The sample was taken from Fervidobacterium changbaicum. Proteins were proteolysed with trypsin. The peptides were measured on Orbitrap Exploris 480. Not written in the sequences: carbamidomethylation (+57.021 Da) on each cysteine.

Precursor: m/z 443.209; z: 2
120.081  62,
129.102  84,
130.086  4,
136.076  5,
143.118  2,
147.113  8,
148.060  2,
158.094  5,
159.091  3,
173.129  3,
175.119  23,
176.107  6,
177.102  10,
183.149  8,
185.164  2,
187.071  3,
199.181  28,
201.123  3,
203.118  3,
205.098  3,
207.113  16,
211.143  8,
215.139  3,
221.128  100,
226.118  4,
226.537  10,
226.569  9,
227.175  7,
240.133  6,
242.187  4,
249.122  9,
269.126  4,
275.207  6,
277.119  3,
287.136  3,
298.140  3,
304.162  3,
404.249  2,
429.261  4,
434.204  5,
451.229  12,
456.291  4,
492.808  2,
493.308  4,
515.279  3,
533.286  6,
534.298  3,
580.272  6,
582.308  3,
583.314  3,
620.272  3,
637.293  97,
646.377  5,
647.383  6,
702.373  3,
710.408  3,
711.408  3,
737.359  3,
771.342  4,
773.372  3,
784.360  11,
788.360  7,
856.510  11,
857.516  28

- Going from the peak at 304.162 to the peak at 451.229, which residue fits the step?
  Difference 147.067, in line with phenylalanine (F) (residue mass 147.068).

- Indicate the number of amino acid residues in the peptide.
  It has 7 residues.

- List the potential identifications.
  TFGEFER
Match probability: 99%
Next best: none

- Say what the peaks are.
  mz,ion
120.081,F immonium
158.094,y1-NH3
175.119,y1
177.102,internal FG-CO
187.071,internal GE
205.098,internal FG
221.128,a2
249.122,b2
277.119,internal EF
287.136,y2-NH3
304.162,y2
434.204,p-H2O^2
451.229,y3
580.272,y4
620.272,y5-NH3
637.293,y5
784.360,y6

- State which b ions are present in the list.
  b2.